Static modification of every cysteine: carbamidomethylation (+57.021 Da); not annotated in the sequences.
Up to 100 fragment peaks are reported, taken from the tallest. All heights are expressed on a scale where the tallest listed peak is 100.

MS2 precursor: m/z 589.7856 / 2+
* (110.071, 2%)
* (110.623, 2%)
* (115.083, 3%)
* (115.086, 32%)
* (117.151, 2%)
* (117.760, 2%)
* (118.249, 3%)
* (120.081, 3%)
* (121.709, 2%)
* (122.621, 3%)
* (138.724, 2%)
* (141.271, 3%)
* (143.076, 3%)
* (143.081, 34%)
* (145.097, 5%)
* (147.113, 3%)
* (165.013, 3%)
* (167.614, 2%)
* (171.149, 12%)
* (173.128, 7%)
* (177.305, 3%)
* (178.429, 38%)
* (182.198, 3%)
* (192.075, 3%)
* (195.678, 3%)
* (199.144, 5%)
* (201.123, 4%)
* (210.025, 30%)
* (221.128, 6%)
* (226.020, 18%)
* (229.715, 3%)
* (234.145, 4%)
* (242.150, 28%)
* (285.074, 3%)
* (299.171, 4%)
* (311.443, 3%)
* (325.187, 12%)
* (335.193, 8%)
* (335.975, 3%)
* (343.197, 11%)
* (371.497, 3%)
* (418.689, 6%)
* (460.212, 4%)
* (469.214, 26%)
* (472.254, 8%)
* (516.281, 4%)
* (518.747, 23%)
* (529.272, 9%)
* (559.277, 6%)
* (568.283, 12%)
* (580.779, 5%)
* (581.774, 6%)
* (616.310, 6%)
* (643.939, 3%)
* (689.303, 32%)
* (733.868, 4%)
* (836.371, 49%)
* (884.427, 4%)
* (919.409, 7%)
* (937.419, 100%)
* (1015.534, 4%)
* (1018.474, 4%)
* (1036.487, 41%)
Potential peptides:
- [Carbamyl]-VVTFCGHTSK	0.80
- anything else	0.20
Precursor neutral mass: 1177.557 Da
Peak assignments: y1 at 147.113; y2 at 234.145; y3 at 335.193; y4 at 472.254; y5 at 529.272; y6 at 689.303; y7 at 836.371; y7(2+) at 418.689; y8 at 937.419; y8(2+) at 469.214; y9 at 1036.487; y9(2+) at 518.747; b1 at 143.081; b2 at 242.150; b3 at 343.197; y8-H2O at 919.409; y8-H2O(2+) at 460.212; y9-H2O at 1018.474; b3-H2O at 325.187; a1 at 115.086; precursor-H2O(2+) at 580.779; int(VT-CO) at 173.128; int(VT) at 201.123; imm(H) at 110.071; imm(F) at 120.081

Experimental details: In terms of species, the sample is from Homo sapiens. Sample conditions: material: synovial fluid, immunoprecipitated; clinical group: rheumatoid arthritis. Digestion was done with trypsin. MS instrument: Orbitrap Fusion Lumos | fragmentation: HCD.